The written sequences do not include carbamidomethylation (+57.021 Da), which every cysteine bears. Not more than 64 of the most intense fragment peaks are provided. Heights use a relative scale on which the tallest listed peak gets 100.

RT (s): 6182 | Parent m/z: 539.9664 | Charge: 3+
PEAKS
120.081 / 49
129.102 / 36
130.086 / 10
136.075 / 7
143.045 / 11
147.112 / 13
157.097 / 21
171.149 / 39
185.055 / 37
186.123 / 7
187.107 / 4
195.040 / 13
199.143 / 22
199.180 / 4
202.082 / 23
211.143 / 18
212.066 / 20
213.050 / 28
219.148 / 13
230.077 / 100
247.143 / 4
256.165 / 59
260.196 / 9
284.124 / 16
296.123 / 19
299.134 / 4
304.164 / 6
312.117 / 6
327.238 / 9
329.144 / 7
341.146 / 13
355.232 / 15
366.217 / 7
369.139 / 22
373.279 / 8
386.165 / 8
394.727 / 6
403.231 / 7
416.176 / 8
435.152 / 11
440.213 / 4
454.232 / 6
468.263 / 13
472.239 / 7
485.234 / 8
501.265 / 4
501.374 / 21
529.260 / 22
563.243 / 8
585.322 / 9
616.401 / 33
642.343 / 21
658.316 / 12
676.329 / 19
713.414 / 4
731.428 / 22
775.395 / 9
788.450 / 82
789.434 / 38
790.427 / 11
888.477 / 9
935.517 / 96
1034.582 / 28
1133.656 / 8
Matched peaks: 147.11 [y1 +K] | 260.20 [y2 +I] | 373.28 [y3 +L] | 501.37 [y4 +K] | 616.40 [y5 +D] | 731.43 [y6 +N[Deamidated]] | 366.22 [y6++] | 788.45 [y7 +G] | 394.73 [y7++] | 935.52 [y8 +F] | 468.26 [y8++] | 1034.58 [y9 +V] | 1133.66 [y10 +V] | 230.08 [b2 +DN] | 329.14 [b3 +V] | 386.17 [b4 +G] | 485.23 [b5 +V] | 129.10 [y1-H2O] | 130.09 [y1-NH3] | 713.41 [y6-H2O] | 212.07 [b2-H2O] | 213.05 [b2-NH3] | 312.12 [b3-NH3] | 369.14 [b4-NH3] | 202.08 [a2] | 157.10 [internal VG] | 171.15 [internal VV-CO] | 199.14 [internal VV] | 219.15 [internal VF-CO] | 247.14 [internal VF] | 256.17 [internal VGV] | 304.16 [internal VFG] | 355.23 [internal VGVV] | 403.23 [internal VVFG] | 416.18 [internal GN[Deamidated]DK] | 435.15 [internal FGN[Deamidated]D] | 472.24 [internal N[Deamidated]DKL] | 120.08 [immonium F]
Assignment: DNVGVVVFGN[Deamidated]DKLIK 99%
Modified residues: deamidation on N10
Elemental formula: C73H120N18O23
Mass error: -0.0 ppm
Cleavages seen: 13 of 14
Precursor neutral mass: 1616.877 Da
Order not fixed by the main ion series: D1-N2

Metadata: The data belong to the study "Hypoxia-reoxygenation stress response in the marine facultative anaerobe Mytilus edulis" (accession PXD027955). The sample analysed here came from Mytilus edulis. Sample details: material: digestive gland mitochondria; extract: phosphoprotein enrichment; treatment: normoxic control. Proteolysis was carried out with trypsin. Note that the instrument was Q Exactive.